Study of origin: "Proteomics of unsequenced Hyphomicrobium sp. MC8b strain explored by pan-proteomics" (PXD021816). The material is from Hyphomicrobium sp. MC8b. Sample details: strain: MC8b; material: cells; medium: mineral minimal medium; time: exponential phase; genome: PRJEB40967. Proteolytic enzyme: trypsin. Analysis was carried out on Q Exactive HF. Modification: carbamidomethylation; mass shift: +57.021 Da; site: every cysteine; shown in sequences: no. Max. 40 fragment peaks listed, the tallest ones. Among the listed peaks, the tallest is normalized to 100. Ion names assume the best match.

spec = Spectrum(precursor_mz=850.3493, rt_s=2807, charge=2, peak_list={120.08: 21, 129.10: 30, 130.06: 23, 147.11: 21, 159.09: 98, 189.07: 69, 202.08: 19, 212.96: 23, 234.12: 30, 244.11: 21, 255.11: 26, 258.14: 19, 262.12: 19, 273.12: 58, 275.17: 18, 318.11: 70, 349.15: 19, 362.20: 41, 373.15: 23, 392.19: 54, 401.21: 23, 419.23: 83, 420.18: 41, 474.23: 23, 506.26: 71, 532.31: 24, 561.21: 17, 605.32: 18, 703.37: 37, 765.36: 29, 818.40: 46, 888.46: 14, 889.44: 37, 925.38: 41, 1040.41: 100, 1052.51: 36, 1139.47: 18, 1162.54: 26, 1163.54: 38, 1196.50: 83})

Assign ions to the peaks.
{"y_1-H2O": 129.10, "y_1": 147.11, "imm(W)": 159.09, "b_2": 189.07, "internal WG": 244.11, "internal GSQ-H2O": 255.11, "y_2-NH3": 258.14, "internal GSQ": 273.12, "y_2": 275.17, "b_3": 318.11, "y_3": 362.20, "internal GEW": 373.15, "y_4-H2O": 401.21, "y_4": 419.23, "y_5": 506.26, "b_5": 561.21, "y_6": 605.32, "y_7": 765.36, "y_8": 925.38, "y_9": 1040.41, "y_10": 1139.47, "y_11": 1196.50}

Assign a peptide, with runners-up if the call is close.
1. MGEWGVDCCVSGSQK, probability 99%

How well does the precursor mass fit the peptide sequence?
The calculated m/z comes out at 850.3473, for an error of +2.4 ppm.

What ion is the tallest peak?
The peak at m/z 1040.41 is y_9: the last 9 residues (DCCVSGSQK), charge 1+.

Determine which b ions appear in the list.
b2, b3 and b5.